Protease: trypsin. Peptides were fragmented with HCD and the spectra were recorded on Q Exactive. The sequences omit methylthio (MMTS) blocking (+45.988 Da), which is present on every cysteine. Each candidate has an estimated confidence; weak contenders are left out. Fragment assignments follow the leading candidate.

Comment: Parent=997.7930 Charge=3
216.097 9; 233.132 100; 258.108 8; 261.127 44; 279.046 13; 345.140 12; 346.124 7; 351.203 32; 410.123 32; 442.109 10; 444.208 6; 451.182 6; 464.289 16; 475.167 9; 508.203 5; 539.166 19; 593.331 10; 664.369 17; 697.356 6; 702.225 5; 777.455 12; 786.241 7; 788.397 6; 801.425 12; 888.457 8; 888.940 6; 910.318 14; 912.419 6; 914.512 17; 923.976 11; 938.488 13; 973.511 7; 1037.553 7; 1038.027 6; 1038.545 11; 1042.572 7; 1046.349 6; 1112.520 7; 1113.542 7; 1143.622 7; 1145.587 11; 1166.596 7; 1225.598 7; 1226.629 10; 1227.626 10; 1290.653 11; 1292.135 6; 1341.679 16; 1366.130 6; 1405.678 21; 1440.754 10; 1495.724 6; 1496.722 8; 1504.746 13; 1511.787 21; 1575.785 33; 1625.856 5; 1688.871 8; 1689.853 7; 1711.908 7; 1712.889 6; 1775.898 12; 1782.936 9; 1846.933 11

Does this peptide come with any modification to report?
Yes. Present: oxidation on M1 and oxidation on M16.

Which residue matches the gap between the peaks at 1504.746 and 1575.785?
The gap amounts to 71.039; the matching residue is alanine (A) at residue mass 71.037.

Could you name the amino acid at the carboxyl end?
The residue is lysine (K).

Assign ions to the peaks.
- 351.203: y3 +FGK
- 464.289: y4 +I
- 593.331: y5 +E
- 664.369: y6 +A
- 777.455: y7 +L
- 914.512: y8 +H
- 1042.572: y9 +Q
- 1143.622: y10 +T
- 1290.653: y11 +M(+15.99)
- 1405.678: y12 +D
- 1504.746: y13 +V
- 1575.785: y14 +A
- 788.397: y14++
- 1688.871: y15 +I
- 1775.898: y16 +S
- 888.457: y16++
- 1846.933: y17 +A
- 923.976: y17++
- 973.511: y18++ +V
- 1038.027: y19++ +E
- 1145.587: y21++ +SQ
- 1366.130: y24++ +CEY
- 261.127: b2 +M(+15.99)I
- 410.123: b3 +C
- 539.166: b4 +E
- 702.225: b5 +Y
- 1341.679: y12-CH4SO
- 1440.754: y13-CH4SO
- 1511.787: y14-CH4SO
- 1711.908: y16-CH4SO
- 1782.936: y17-CH4SO
- 346.124: b3-CH4SO
- 475.167: b4-CH4SO
- 233.132: a2
- 216.097: internal SQ
- 258.108: internal QE
- 279.046: internal CE
- 345.140: internal SQE
- 442.109: internal CEY
- 444.208: internal SQEV
- 508.203: internal EYSQ

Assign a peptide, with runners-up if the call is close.
M(+15.99)ICEYSQEVASIAVDM(+15.99)TQHLAEIFGK [99%]